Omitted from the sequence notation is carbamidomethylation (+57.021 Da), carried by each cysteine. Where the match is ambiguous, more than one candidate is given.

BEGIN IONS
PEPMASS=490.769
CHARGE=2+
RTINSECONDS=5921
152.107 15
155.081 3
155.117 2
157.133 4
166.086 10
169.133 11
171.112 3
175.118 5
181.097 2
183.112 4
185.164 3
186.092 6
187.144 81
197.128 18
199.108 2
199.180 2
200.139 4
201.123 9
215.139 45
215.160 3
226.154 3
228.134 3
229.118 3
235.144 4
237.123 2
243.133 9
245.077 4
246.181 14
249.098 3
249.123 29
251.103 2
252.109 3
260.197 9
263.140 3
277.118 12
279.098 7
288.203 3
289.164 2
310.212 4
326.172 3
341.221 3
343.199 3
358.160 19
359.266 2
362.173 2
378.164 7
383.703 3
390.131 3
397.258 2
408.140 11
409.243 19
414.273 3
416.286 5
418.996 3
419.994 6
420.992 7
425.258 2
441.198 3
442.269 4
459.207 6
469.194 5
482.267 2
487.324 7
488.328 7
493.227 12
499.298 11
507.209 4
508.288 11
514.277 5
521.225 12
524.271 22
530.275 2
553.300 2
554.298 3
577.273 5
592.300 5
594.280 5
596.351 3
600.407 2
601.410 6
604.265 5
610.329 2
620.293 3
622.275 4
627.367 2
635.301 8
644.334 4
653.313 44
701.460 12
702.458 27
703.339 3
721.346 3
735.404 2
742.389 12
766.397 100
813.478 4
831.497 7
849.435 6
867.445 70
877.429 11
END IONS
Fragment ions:
m/z 246.181: y2 +VK
m/z 409.243: y3 +Y
m/z 524.271: y4 +D
m/z 653.313: y5 +E
m/z 766.397: y6 +L
m/z 383.703: y6^2+
m/z 867.445: y7 +T
m/z 215.139: b2 +LT
m/z 635.301: y5-H2O
m/z 849.435: y7-H2O
m/z 197.128: b2-H2O
m/z 310.212: b3-H2O
m/z 187.144: a2
m/z 235.144: int. YV-CO
m/z 243.133: int. LE
m/z 245.077: int. ED
m/z 251.103: int. DY-CO
m/z 263.140: int. YV
m/z 279.098: int. DY
m/z 358.160: int. LED
m/z 390.131: int. EDY-H2O
m/z 408.140: int. EDY
m/z 459.207: int. TLED
m/z 507.209: int. EDYV
m/z 521.225: int. LEDY
Candidate peptides:
  LTLEDYVK	99%
Monoisotopic mass: 979.5226 Da
Bonds covered: 6 of 7
Source protein: Uncharacterized protein aq_2088 (aq_2088, O67861)
Taxon: Aquifex aeolicus
Neutral mass: 979.523 Da
Probably co-isolated: FETLAGVIK, charge 2, m/z 489.29; its peaks: y2 260.197, b2 277.118, y3 359.266, b3 378.164, y4 416.286, y5 487.324, y6 600.407, y7 701.460

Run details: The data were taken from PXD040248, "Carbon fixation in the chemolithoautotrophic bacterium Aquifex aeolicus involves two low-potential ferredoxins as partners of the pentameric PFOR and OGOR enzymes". Sample organism: Aquifex aeolicus. Conditions of this sample: strain: VF5; material: cells; medium: SME mineral medium with thiosulfate under H2/CO2; time: late exponential phase; extract: total protein extract (5% SDS), S-Trap digestion. Proteins were cut into peptides with trypsin. Instrument = Q Exactive; fragmentation = HCD.